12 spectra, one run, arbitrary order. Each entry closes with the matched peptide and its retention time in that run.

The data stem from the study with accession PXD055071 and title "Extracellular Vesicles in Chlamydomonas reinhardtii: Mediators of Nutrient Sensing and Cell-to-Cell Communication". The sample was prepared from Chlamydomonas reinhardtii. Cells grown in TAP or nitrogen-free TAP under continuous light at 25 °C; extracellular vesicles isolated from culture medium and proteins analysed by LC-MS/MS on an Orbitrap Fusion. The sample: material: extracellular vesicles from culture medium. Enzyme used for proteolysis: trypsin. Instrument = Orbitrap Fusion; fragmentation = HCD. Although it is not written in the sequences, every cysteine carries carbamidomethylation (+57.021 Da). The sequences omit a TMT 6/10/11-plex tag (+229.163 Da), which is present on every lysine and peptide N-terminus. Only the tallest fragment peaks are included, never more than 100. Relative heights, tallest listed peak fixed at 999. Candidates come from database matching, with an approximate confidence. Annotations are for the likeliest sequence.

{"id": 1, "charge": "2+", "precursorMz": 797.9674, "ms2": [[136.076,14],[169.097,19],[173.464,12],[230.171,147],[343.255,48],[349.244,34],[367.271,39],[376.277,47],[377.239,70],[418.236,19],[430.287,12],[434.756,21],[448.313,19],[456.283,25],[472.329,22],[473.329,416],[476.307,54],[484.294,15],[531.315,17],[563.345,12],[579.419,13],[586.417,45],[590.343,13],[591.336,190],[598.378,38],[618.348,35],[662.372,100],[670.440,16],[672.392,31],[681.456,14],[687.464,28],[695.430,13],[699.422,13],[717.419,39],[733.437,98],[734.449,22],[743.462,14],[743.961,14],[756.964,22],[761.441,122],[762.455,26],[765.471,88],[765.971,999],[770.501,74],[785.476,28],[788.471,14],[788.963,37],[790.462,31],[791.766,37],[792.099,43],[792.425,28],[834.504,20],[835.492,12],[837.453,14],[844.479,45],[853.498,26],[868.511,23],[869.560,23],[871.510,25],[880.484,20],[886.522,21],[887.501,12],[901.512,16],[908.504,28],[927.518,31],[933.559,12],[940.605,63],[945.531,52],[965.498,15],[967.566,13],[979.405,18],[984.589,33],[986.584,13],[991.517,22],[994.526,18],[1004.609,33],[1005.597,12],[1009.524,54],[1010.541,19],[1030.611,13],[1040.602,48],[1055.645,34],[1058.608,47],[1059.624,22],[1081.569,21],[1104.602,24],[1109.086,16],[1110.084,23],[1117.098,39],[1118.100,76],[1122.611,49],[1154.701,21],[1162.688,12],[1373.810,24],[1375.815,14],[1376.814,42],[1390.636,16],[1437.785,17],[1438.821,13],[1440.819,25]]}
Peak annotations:
| m/z | ion |
|---|---|
| 230.171 | whole tag |
| 349.244 | a1 |
| 376.277 | y1 |
| 377.239 | b1 |
| 448.313 | a2 |
| 473.329 | y2 |
| 476.307 | b2 |
| 563.345 | a3 |
| 586.417 | y3 |
| 591.336 | b3 |
| 662.372 | b4 |
| 670.440 | y4-NH3 |
| 687.464 | y4 |
| 761.441 | b5 |
| 765.971 | parent-CH4SO 2+ |
| 770.501 | y5-CH4SO |
| 788.963 | parent-H2O 2+ |
| 834.504 | y5 |
| 844.479 | b6-CH4SO |
| 933.559 | y6 |
| 940.605 | y7-CH4SO |
| 945.531 | b7-CH4SO |
| 986.584 | y7-H2O |
| 991.517 | b7-H2O |
| 1004.609 | y7 |
| 1009.524 | b7 |
| 1058.608 | b8-CH4SO |
| 1104.602 | b8-H2O |
| 1122.611 | b8 |
| 1154.701 | y9-CH4SO |
Best match: FVDAVM(ox)TIPK
Confidence: 99%
Recorded at 26.9 min

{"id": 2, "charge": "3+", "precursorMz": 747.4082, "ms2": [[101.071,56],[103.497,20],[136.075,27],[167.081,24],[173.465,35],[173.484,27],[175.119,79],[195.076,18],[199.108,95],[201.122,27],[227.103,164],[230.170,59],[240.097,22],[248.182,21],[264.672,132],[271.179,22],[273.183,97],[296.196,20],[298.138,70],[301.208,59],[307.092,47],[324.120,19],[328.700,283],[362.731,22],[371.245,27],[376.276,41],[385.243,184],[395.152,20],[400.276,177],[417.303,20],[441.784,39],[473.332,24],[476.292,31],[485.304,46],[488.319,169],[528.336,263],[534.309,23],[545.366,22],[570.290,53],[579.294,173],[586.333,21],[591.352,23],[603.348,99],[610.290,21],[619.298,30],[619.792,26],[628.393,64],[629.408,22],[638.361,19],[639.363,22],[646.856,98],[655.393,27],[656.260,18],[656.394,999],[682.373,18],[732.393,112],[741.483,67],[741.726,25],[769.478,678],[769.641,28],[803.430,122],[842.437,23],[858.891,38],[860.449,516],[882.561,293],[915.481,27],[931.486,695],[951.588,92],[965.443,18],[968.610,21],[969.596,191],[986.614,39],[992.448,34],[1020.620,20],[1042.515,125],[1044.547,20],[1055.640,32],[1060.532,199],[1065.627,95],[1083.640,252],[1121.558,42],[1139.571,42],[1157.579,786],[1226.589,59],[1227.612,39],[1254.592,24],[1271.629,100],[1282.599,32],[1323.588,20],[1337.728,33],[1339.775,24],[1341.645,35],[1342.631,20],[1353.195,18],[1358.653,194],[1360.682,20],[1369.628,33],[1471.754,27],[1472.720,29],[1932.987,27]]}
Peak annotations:
| m/z | ion |
|---|---|
| 101.071 | immonium Q |
| 175.119 | y1 |
| 199.108 | int. PE-CO |
| 201.122 | int. LS |
| 227.103 | int. PE |
| 230.170 | whole tag |
| 271.179 | y2-NH3 |
| 298.138 | int. PEA |
| 301.208 | b1 |
| 400.276 | b2 |
| 488.319 | y4 |
| 528.336 | b3 |
| 570.290 | y11-H2O 2+ |
| 579.294 | y11 2+ |
| 603.348 | y5 |
| 639.363 | b4-NH3 |
| 656.394 | b4 |
| 732.393 | y6 |
| 741.483 | a5 |
| 741.726 | parent-NH3 3+ |
| 769.478 | b5 |
| 803.430 | y7 |
| 842.437 | y8-H2O |
| 860.449 | y8 |
| 882.561 | b6 |
| 931.486 | y9 |
| 951.588 | b7-H2O |
| 969.596 | b7 |
| 1042.515 | y10-H2O |
| 1055.640 | a8 |
| 1060.532 | y10 |
| 1065.627 | b8-H2O |
| 1083.640 | b8 |
| 1139.571 | y11-H2O |
| 1157.579 | y11 |
| 1254.592 | y12-NH3 |
| 1271.629 | y12 |
| 1358.653 | y13 |
| 1471.754 | y14 |
Best match: AVQQLLSNPEAGAEDTVLR
Confidence: 99%
Recorded at 28.5 min

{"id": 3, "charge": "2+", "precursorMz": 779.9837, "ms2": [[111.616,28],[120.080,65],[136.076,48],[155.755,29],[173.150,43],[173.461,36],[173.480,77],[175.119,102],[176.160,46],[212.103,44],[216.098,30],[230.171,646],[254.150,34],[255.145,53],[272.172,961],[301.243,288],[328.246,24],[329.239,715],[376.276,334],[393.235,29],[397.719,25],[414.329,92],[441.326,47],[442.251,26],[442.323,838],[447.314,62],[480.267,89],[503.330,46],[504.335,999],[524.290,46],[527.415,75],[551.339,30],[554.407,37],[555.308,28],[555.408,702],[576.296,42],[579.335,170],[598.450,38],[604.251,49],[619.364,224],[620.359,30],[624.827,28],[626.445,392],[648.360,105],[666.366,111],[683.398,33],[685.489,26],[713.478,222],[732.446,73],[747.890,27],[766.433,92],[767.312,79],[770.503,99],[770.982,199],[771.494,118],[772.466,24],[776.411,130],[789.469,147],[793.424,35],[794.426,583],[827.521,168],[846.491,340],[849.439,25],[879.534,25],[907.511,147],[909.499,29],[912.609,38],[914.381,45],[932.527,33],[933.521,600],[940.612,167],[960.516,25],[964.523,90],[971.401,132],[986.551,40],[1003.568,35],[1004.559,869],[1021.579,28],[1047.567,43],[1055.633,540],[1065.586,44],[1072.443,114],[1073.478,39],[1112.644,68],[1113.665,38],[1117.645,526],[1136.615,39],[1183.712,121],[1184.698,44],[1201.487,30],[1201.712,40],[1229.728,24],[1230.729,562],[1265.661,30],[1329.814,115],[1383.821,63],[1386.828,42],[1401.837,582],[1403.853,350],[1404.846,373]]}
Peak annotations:
| m/z | ion |
|---|---|
| 216.098 | int. ASG |
| 230.171 | whole tag |
| 301.243 | a1 |
| 329.239 | b1 |
| 376.276 | y1 |
| 414.329 | a2 |
| 442.323 | b2 |
| 447.314 | y2 |
| 504.335 | y3 |
| 527.415 | a3 |
| 555.408 | b3 |
| 598.450 | a4 |
| 619.364 | y4 |
| 626.445 | b4 |
| 713.478 | b5 |
| 732.446 | y5 |
| 770.503 | b6 |
| 770.982 | parent-H2O 2+ |
| 789.469 | y6 |
| 827.521 | b7 |
| 846.491 | y7 |
| 912.609 | a8 |
| 933.521 | y8 |
| 940.612 | b8 |
| 986.551 | y9-H2O |
| 1004.559 | y9 |
| 1055.633 | b9 |
| 1112.644 | b10 |
| 1117.645 | y10 |
| 1230.729 | y11 |
Best match: VLIASGGIDGAK
Confidence: 99%
Likely also present: YSVSQIGTAETGFYCGDPR, 3+, precursor 779.71. Ions: y1 175.119, y2 272.172, b2 480.267, b3 579.335, y5 604.251, b4 666.366, y6 767.312, b5 794.426, b6 907.511, y7 914.381, y8 971.401, b8 1065.586, b9 1136.615, b10 1265.661
Recorded at 23.9 min

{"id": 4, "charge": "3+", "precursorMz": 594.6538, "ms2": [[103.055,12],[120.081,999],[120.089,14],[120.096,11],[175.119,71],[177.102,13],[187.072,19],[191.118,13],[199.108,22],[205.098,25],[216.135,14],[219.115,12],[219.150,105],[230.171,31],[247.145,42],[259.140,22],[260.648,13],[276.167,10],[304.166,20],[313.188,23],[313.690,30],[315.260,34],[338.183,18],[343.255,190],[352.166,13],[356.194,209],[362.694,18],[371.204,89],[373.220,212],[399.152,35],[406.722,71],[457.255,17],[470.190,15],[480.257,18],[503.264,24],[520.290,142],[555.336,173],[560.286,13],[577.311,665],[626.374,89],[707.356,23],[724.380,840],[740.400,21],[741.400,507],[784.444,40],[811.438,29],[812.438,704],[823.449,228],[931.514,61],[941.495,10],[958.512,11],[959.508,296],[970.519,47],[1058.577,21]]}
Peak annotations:
| m/z | ion |
|---|---|
| 120.081 | immonium F |
| 175.119 | y1 |
| 177.102 | int. FG-CO |
| 187.072 | int. DA |
| 191.118 | int. AF-CO |
| 199.108 | int. PT |
| 205.098 | int. FG |
| 219.115 | int. AF |
| 219.150 | int. FV-CO |
| 230.171 | whole tag |
| 247.145 | int. FV |
| 259.140 | y2-NH3 |
| 260.648 | y4 2+ |
| 276.167 | y2 |
| 304.166 | int. VFG |
| 315.260 | a1 |
| 343.255 | b1 |
| 352.166 | int. FGF |
| 356.194 | y3-NH3 |
| 362.694 | y6 2+ |
| 373.220 | y3 |
| 399.152 | int. PDAD |
| 470.190 | int. PDADA |
| 503.264 | y4-NH3 |
| 520.290 | y4 |
| 555.336 | b3 |
| 560.286 | y5-NH3 |
| 577.311 | y5 |
| 626.374 | b4 |
| 707.356 | y6-NH3 |
| 724.380 | y6 |
| 741.400 | b5 |
| 784.444 | a6 |
| 812.438 | b6 |
| 823.449 | y7 |
| 931.514 | a7 |
| 941.495 | b7-H2O |
| 959.508 | b7 |
| 970.519 | y8 |
| 1058.577 | b8 |
Best match: LPDADAFVFGFPTR
Confidence: 99%
Recorded at 35.3 min

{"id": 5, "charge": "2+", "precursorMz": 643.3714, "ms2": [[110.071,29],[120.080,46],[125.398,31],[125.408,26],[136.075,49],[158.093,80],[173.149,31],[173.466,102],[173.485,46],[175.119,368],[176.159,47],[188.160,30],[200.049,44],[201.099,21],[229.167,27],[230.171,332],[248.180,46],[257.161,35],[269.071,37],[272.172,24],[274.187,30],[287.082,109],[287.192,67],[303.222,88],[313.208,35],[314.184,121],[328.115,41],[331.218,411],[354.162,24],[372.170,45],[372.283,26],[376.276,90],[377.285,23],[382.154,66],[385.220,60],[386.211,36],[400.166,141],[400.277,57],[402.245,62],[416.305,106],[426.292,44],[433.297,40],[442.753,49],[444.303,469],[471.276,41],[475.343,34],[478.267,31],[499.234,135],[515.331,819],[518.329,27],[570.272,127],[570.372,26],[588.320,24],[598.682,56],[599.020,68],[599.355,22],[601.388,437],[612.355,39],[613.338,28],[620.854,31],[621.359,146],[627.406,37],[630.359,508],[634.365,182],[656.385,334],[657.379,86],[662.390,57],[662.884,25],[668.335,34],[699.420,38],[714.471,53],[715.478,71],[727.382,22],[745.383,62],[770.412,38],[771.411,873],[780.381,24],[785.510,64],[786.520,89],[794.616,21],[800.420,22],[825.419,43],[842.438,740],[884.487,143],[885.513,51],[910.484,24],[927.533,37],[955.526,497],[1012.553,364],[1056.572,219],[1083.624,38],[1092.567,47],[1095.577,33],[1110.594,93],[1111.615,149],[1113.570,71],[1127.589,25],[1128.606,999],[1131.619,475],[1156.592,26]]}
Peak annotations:
| m/z | ion |
|---|---|
| 158.093 | y1-NH3 |
| 175.119 | y1 |
| 230.171 | whole tag |
| 257.161 | y2-NH3 |
| 274.187 | y2 |
| 303.222 | a1 |
| 314.184 | y3-NH3 |
| 328.115 | int. PDD |
| 331.218 | b1 |
| 385.220 | y4-NH3 |
| 402.245 | y4 |
| 416.305 | a2 |
| 426.292 | b2-H2O |
| 444.303 | b2 |
| 478.267 | y9 2+ |
| 515.331 | y5 |
| 612.355 | y6-H2O |
| 613.338 | y6-NH3 |
| 630.359 | y6 |
| 634.365 | parent-H2O 2+ |
| 656.385 | b4 |
| 727.382 | y7-H2O |
| 745.383 | y7 |
| 771.411 | b5 |
| 825.419 | y8-NH3 |
| 842.438 | y8 |
| 884.487 | b6 |
| 927.533 | a7 |
| 955.526 | b7 |
| 1012.553 | b8 |
| 1083.624 | a9 |
| 1111.615 | b9 |
Best match: TLPDDLAGVR
Confidence: 99%
Recorded at 21.2 min

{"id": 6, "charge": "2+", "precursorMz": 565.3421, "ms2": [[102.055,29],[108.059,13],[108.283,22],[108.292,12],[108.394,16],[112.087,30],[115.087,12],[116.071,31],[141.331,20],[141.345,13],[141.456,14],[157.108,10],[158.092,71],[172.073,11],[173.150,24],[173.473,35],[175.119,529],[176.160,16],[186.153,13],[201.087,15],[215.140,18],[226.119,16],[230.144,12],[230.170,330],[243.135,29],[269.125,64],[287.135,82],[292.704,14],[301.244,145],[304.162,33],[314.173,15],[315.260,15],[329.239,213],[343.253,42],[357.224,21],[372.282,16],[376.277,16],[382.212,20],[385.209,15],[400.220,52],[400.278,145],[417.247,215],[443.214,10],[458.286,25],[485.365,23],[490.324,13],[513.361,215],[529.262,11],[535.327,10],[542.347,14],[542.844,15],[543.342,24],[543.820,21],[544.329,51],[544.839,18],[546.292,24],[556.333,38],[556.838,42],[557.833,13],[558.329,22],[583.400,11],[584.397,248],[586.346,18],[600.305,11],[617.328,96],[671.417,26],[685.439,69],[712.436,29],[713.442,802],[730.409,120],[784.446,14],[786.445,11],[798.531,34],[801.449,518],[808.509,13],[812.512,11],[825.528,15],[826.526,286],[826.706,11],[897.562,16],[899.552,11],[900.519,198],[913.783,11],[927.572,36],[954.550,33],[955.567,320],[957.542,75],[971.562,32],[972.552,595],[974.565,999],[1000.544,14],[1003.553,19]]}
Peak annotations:
| m/z | ion |
|---|---|
| 102.055 | immonium E |
| 112.087 | immonium R-NH3 |
| 157.108 | y1-H2O |
| 158.092 | y1-NH3 |
| 175.119 | y1 |
| 201.087 | int. AE |
| 215.140 | int. EL-CO |
| 230.170 | whole tag |
| 243.135 | int. EL |
| 287.135 | y2-NH3 |
| 301.244 | a1 |
| 304.162 | y2 |
| 314.173 | int. LAE |
| 329.239 | b1 |
| 372.282 | a2 |
| 385.209 | int. ALAE |
| 400.220 | y3-NH3 |
| 400.278 | b2 |
| 417.247 | y3 |
| 443.214 | int. AELE |
| 485.365 | a3 |
| 513.361 | b3 |
| 529.262 | y4-NH3 |
| 546.292 | y4 |
| 556.333 | parent-H2O 2+ |
| 556.838 | parent-H2O 2+ 13C |
| 584.397 | b4 |
| 600.305 | y5-NH3 |
| 617.328 | y5 |
| 713.442 | b5 |
| 730.409 | y6 |
| 798.531 | a6 |
| 801.449 | y7 |
| 808.509 | b6-H2O |
| 826.526 | b6 |
| 927.572 | a7 |
| 955.567 | b7 |
Best match: VALAELER
Confidence: 99%
Recorded at 22.0 min

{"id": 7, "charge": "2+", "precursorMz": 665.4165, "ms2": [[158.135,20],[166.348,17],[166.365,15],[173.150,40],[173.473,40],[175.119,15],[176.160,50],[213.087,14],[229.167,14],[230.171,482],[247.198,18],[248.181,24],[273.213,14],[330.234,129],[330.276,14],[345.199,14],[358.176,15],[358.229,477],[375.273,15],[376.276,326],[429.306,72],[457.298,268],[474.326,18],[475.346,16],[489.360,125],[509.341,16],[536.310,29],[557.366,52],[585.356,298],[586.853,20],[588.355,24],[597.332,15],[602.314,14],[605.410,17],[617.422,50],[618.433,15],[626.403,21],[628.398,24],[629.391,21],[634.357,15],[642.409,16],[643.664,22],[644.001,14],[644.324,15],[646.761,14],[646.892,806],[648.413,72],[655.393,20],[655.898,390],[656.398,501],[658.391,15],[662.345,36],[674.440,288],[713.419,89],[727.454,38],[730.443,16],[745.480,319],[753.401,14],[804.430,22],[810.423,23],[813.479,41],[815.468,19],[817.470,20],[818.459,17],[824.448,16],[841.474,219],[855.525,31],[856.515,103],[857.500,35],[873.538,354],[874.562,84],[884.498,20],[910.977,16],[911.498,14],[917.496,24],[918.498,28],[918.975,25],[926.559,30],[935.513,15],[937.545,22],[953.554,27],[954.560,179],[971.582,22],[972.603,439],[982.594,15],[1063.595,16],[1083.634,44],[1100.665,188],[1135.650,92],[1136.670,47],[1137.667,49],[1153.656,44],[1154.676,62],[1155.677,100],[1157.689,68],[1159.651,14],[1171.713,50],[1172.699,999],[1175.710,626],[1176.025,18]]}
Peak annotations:
| m/z | ion |
|---|---|
| 230.171 | whole tag |
| 330.234 | a1 |
| 358.229 | b1 |
| 376.276 | y1 |
| 429.306 | a2 |
| 457.298 | b2 |
| 489.360 | y2 |
| 557.366 | a3 |
| 585.356 | b3 |
| 617.422 | y3 |
| 628.398 | a4 |
| 656.398 | b4 |
| 674.440 | y4 |
| 713.419 | b5 |
| 745.480 | y5 |
| 813.479 | a6 |
| 824.448 | b6-NH3 |
| 841.474 | b6 |
| 856.515 | y6-NH3 |
| 873.538 | y6 |
| 926.559 | a7 |
| 954.560 | b7 |
| 972.603 | y7 |
Best match: QVQAGQLK
Confidence: 99%
Recorded at 13.4 min

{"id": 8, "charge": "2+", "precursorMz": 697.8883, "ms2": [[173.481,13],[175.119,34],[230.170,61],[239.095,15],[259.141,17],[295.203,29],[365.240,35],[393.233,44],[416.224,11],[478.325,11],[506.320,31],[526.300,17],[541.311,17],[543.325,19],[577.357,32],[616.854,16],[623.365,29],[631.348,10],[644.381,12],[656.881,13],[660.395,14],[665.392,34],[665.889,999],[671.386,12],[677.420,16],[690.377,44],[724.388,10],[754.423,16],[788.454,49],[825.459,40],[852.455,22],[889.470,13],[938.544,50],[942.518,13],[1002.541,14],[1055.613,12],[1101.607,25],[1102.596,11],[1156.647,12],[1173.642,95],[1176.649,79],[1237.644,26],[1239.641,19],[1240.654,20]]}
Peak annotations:
| m/z | ion |
|---|---|
| 175.119 | y1 |
| 230.170 | whole tag |
| 259.141 | y2-NH3 |
| 365.240 | a1 |
| 393.233 | b1 |
| 478.325 | a2 |
| 506.320 | b2 |
| 526.300 | y5-NH3 |
| 543.325 | y5 |
| 577.357 | b3 |
| 660.395 | b4-CH4SO |
| 665.889 | parent-CH4SO 2+ |
| 671.386 | y6 |
| 724.388 | b4 |
| 754.423 | y7-CH4SO |
| 788.454 | b5-CH4SO |
| 825.459 | y8-CH4SO |
| 852.455 | b5 |
| 889.470 | y8 |
| 938.544 | y9-CH4SO |
| 1002.541 | y9 |
| 1055.613 | b8-CH4SO |
| 1101.607 | b8-H2O |
| 1102.596 | b8-NH3 |
Best match: YLAM(ox)QPGITR
Confidence: 99%
Recorded at 16.0 min

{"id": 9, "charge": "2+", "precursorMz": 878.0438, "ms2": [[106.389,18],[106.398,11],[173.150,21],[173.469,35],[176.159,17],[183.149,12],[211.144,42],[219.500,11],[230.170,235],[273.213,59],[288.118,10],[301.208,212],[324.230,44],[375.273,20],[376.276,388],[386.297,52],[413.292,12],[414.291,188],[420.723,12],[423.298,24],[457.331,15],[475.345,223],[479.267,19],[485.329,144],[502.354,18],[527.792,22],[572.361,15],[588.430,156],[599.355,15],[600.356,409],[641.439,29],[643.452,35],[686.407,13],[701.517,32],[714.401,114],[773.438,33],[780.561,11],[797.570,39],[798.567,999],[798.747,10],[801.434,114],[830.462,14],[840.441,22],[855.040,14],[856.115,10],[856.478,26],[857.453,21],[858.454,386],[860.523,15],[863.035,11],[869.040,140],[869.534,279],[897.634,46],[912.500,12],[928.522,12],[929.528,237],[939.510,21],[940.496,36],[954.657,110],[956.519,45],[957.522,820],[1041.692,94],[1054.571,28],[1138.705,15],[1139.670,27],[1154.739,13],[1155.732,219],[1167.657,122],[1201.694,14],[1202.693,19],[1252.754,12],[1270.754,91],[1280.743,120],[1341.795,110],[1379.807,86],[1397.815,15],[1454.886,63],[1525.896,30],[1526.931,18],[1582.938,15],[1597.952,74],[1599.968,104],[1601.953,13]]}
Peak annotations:
| m/z | ion |
|---|---|
| 183.149 | int. PL-CO |
| 211.144 | int. PL |
| 230.170 | whole tag |
| 273.213 | a1 |
| 301.208 | b1 |
| 324.230 | int. PLL |
| 376.276 | y1 |
| 386.297 | a2 |
| 414.291 | b2 |
| 423.298 | int. VPLL |
| 457.331 | a3 |
| 475.345 | y2 |
| 485.329 | b3 |
| 572.361 | a4 |
| 588.430 | y3 |
| 600.356 | b4 |
| 686.407 | a5 |
| 701.517 | y4 |
| 714.401 | b5 |
| 773.438 | a6 |
| 798.567 | y5 |
| 801.434 | b6 |
| 830.462 | a7 |
| 840.441 | b7-H2O |
| 858.454 | b7 |
| 869.040 | parent-H2O 2+ |
| 869.534 | parent-NH3 2+ |
| 897.634 | y6 |
| 929.528 | a8 |
| 939.510 | b8-H2O |
| 940.496 | b8-NH3 |
| 954.657 | y7 |
| 957.522 | b8 |
| 1041.692 | y8 |
| 1054.571 | b9 |
| 1138.705 | y9-NH3 |
| 1139.670 | a10 |
| 1155.732 | y9 |
| 1167.657 | b10 |
| 1252.754 | y10-H2O |
| 1270.754 | y10 |
| 1280.743 | b11 |
| 1341.795 | y11 |
| 1379.807 | b12 |
| 1454.886 | y12 |
Best match: ALADNSGVPLLVK
Confidence: 99%
Recorded at 29.7 min

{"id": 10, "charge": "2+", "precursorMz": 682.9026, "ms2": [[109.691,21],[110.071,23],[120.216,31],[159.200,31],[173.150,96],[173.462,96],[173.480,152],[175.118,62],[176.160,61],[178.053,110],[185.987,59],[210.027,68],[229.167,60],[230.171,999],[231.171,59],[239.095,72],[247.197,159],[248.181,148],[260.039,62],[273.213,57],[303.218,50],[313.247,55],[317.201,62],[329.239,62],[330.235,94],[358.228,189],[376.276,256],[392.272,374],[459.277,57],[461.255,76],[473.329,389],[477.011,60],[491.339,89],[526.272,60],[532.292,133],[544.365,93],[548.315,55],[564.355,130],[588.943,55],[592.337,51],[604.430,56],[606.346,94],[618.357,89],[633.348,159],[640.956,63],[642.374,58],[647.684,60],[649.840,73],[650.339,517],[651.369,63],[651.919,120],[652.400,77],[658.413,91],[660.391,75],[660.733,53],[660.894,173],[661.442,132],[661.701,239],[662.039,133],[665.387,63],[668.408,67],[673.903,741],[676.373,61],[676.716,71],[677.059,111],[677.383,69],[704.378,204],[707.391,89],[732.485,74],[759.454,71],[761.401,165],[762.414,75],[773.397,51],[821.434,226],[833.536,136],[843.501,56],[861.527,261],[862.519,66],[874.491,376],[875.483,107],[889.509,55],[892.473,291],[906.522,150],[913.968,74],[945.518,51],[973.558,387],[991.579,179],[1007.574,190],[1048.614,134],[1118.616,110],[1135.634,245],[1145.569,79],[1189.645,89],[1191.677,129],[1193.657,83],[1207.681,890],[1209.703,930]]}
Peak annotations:
| m/z | ion |
|---|---|
| 230.171 | whole tag |
| 330.235 | a1 |
| 358.228 | b1 |
| 376.276 | y1 |
| 459.277 | b2 |
| 473.329 | y2 |
| 544.365 | y3 |
| 606.346 | b3 |
| 658.413 | y4 |
| 673.903 | parent-H2O 2+ |
| 707.391 | b4 |
| 759.454 | y5 |
| 821.434 | b5 |
| 889.509 | y6-NH3 |
| 892.473 | b6 |
| 906.522 | y6 |
| 1007.574 | y7 |
Best match: QTFTNAPK
Confidence: 99%
Recorded at 13.4 min

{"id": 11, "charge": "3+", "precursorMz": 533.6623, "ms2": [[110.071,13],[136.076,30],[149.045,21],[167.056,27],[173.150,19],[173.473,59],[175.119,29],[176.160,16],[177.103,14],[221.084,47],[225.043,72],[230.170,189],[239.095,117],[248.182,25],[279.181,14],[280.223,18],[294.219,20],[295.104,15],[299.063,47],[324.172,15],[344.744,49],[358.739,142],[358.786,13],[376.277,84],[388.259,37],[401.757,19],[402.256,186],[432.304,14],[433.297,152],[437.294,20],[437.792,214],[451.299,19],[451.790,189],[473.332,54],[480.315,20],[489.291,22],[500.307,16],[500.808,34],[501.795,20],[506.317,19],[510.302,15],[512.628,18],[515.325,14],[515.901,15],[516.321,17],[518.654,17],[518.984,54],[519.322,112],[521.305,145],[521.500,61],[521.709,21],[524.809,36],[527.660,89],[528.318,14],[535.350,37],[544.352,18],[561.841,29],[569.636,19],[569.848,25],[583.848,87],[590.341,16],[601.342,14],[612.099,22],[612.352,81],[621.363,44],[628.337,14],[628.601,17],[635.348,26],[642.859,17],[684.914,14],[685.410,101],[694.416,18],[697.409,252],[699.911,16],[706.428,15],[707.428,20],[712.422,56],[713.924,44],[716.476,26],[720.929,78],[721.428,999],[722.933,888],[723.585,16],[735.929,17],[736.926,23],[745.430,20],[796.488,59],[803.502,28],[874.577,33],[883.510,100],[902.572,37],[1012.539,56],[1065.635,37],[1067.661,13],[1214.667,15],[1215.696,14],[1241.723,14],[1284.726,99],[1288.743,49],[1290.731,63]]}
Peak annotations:
| m/z | ion |
|---|---|
| 136.076 | immonium Y |
| 230.170 | whole tag |
| 294.219 | b1 2+ |
| 358.739 | b2 2+ |
| 376.277 | y1 |
| 402.256 | b3 2+ |
| 433.297 | y2 |
| 451.790 | b4 2+ |
| 524.809 | b5-NH3 2+ |
| 527.660 | parent-H2O 3+ |
| 583.848 | b6 2+ |
| 612.352 | b7 2+ |
| 697.409 | y4 |
| 716.476 | b2 |
| 803.502 | b3 |
| 874.577 | a4 |
| 883.510 | y6 |
| 902.572 | b4 |
| 1065.635 | b5 |
Best match: KESVYTGK
Confidence: 99%
Recorded at 12.6 min

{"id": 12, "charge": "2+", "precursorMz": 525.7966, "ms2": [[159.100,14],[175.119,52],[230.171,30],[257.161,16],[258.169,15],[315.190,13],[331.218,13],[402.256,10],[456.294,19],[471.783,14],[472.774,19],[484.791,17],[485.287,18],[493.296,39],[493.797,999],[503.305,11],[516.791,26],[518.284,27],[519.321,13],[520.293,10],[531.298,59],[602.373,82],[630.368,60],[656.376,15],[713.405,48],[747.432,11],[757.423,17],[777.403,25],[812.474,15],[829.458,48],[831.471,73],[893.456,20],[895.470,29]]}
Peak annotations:
| m/z | ion |
|---|---|
| 175.119 | y1 |
| 230.171 | whole tag |
| 257.161 | y2-NH3 |
| 331.218 | b1 |
| 402.256 | b2 |
| 456.294 | y4-CH4SO |
| 493.797 | parent-CH4SO 2+ |
| 503.305 | a3 |
| 516.791 | parent-H2O 2+ |
| 520.293 | y4 |
| 531.298 | b3 |
| 602.373 | a4 |
| 630.368 | b4 |
| 656.376 | y6-CH4SO |
| 713.405 | b5-CH4SO |
| 777.403 | b5 |
| 812.474 | b6-CH4SO |
Best match: TAEVM(ox)VR
Confidence: 99%
Recorded at 9.1 min